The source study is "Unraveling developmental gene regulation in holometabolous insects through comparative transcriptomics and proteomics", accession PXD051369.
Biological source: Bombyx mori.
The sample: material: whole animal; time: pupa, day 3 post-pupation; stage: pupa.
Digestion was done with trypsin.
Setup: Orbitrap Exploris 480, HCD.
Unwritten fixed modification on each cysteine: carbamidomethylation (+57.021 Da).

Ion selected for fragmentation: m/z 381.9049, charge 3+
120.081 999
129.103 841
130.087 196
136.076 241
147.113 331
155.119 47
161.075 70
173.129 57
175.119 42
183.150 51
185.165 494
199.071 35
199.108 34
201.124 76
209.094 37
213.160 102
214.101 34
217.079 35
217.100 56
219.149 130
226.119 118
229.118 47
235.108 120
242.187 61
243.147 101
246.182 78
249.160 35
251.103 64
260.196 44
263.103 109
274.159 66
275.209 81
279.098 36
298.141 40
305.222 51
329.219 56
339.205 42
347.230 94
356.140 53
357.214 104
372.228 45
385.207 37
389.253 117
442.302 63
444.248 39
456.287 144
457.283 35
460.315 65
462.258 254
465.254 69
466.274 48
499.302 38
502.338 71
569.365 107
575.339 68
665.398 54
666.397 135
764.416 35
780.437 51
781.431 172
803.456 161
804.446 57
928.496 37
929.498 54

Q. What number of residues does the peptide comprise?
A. The peptide is 10 residues long.

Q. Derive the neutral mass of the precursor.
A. Mass (neutral) 1142.693 Da, computed as (m/z − 1.00728) × 3.

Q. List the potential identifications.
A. VLKDIIDTVK
Chance of being right: 0.99
Not ruled out: none found

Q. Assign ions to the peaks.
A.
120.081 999 ?
129.103 841 y1-H2O
130.087 196 y1-NH3
136.076 241 ?
147.113 331 y1
155.119 47 ?
161.075 70 ?
173.129 57 ?
175.119 42 ?
183.150 51 ?
185.165 494 a2
199.071 35 ?
199.108 34 ?
201.124 76 ?
209.094 37 ?
213.160 102 b2
214.101 34 ?
217.079 35 ?
217.100 56 ?
219.149 130 ?
226.119 118 ?
229.118 47 ?
235.108 120 ?
242.187 61 ?
243.147 101 ?
246.182 78 y2
249.160 35 ?
251.103 64 ?
260.196 44 ?
263.103 109 ?
274.159 66 ?
275.209 81 ?
279.098 36 ?
298.141 40 ?
305.222 51 ?
329.219 56 y3-H2O
339.205 42 ?
347.230 94 y3
356.140 53 ?
357.214 104 int LKD
372.228 45 ?
385.207 37 ?
389.253 117 ?
442.302 63 ?
444.248 39 y4-H2O
456.287 144 b4
457.283 35 ?
460.315 65 ?
462.258 254 y4
465.254 69 ?
466.274 48 y8^2+
499.302 38 b9^2+
502.338 71 ?
569.365 107 b5
575.339 68 y5
665.398 54 ?
666.397 135 ?
764.416 35 ?
780.437 51 ?
781.431 172 ?
803.456 161 y7
804.446 57 ?
928.496 37 ?
929.498 54 ?